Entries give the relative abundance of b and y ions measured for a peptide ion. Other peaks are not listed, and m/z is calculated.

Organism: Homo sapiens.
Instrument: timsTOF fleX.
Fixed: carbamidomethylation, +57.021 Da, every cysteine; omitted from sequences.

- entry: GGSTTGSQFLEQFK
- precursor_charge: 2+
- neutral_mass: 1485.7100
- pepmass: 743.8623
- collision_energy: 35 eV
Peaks
  m=936.442 i=0.82 (b10)
  m=939.493 i=0.45 (y7)
  m=1026.526 i=0.45 (y8)
  m=1065.485 i=0.45 (b11)
  m=1083.547 i=1.00 (y9)
  m=1184.595 i=0.38 (y10)

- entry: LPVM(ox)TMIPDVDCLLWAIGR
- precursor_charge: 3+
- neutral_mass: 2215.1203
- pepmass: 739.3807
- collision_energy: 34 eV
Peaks
  m=764.403 i=0.76 (y13^2)
  m=802.420 i=1.00 (b7)
  m=988.540 i=0.92 (y8)
  m=1014.500 i=0.97 (b9)
  m=1202.635 i=0.34 (y10)

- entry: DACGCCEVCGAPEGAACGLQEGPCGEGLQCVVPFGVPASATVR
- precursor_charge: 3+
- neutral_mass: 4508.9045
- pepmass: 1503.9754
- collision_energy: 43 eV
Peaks
  m=857.484 i=0.39 (y9)
  m=879.472 i=0.86 (y17^2)
  m=952.296 i=0.98 (b8)
  m=1101.605 i=0.25 (y11)
  m=1459.773 i=1.00 (y14)

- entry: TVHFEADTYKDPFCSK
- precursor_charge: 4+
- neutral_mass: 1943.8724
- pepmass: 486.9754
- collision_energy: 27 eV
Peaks
  m=654.299 i=0.85 (b11^2)
  m=685.330 i=0.87 (b6)
  m=804.356 i=1.00 (y13^2)
  m=881.419 i=0.16 (y7)
  m=1064.468 i=0.56 (b9)

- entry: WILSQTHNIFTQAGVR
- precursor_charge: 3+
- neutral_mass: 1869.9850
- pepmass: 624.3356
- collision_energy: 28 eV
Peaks
  m=842.960 i=1.00 (y15^2)
  m=866.452 i=0.42 (b7)
  m=891.505 i=0.40 (y8)
  m=980.495 i=0.11 (b8)
  m=1005.548 i=0.31 (y9)

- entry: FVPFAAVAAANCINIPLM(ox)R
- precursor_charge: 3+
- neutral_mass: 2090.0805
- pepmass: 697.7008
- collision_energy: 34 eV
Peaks
  m=803.445 i=0.69 (b8)
  m=872.502 i=0.15 (y7)
  m=874.482 i=0.45 (b9)
  m=922.979 i=1.00 (y17^2)
  m=1032.533 i=0.65 (y8)

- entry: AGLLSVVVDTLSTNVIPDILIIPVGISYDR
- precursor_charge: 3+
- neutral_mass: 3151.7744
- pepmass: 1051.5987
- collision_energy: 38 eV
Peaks
  m=842.488 i=0.11 (y15^2)
  m=854.498 i=0.12 (b9)
  m=906.468 i=0.71 (y8)
  m=949.043 i=0.66 (y17^2)
  m=955.546 i=0.37 (b10)
  m=999.567 i=0.40 (y18^2)
  m=1019.552 i=1.00 (y9)
  m=1043.083 i=0.41 (y19^2)
  m=1068.630 i=0.54 (b11)
  m=1132.636 i=0.58 (y10)
  m=1358.804 i=0.20 (y12)

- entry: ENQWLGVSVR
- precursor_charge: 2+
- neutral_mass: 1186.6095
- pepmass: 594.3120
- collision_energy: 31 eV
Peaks
  m=671.315 i=0.21 (b5)
  m=816.473 i=0.89 (y7)
  m=944.531 i=1.00 (y8)
  m=1013.505 i=0.79 (b9)
  m=1058.574 i=0.21 (y9)

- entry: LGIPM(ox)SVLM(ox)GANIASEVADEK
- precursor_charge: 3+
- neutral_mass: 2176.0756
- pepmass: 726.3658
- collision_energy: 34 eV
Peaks
  m=538.267 i=0.80 (y10^2)
  m=777.362 i=0.55 (y7)
  m=827.470 i=0.13 (b8)
  m=848.400 i=0.43 (y8)
  m=947.450 i=1.00 (y18^2)
  m=961.484 i=0.39 (y9)
  m=974.505 i=0.71 (b9)
  m=1031.526 i=0.57 (b10)
  m=1075.527 i=0.37 (y10)
  m=1102.563 i=0.15 (b11)